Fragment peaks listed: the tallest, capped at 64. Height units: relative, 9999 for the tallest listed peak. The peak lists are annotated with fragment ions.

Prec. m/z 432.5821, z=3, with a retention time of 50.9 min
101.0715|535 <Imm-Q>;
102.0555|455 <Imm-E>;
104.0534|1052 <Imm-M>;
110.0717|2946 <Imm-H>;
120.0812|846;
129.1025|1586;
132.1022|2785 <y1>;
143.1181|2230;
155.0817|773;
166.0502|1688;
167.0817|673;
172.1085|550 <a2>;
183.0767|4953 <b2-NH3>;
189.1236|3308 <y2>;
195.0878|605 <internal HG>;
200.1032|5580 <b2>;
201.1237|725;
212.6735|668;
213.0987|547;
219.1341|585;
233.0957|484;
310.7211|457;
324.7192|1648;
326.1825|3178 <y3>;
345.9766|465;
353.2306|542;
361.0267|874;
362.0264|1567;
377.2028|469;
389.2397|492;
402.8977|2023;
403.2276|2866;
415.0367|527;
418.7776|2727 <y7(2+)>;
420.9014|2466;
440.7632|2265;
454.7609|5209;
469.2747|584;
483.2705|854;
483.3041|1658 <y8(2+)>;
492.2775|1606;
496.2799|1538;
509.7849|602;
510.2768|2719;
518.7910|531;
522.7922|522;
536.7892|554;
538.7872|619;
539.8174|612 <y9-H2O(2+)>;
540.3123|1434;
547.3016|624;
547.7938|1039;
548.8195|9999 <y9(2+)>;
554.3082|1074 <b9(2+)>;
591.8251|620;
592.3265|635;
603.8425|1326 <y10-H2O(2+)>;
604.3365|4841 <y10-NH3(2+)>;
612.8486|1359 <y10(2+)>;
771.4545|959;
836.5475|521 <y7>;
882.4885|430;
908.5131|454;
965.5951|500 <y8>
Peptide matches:
  AQMEKRLLHGL, probability 99%
Mods: none
Elemental formula: C56H98N18O15S
Calculated monoisotopic mass: 1294.7180 Da
Backbone bonds with an ion: 7 of 10
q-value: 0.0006
Taxon: Homo sapiens
Precursor neutral mass: 1294.724 Da
Order taken from the database: K5-L8

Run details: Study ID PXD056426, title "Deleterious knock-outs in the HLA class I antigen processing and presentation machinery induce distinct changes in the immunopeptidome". Source organism: Homo sapiens. Sample details: strain: HAP1; material: cultured cells; extract: HLA class I immunopeptides (W6/32 immunoprecipitation). The workflow contained no protease digestion step. Note that the data were acquired on Q Exactive HF with HCD fragmentation.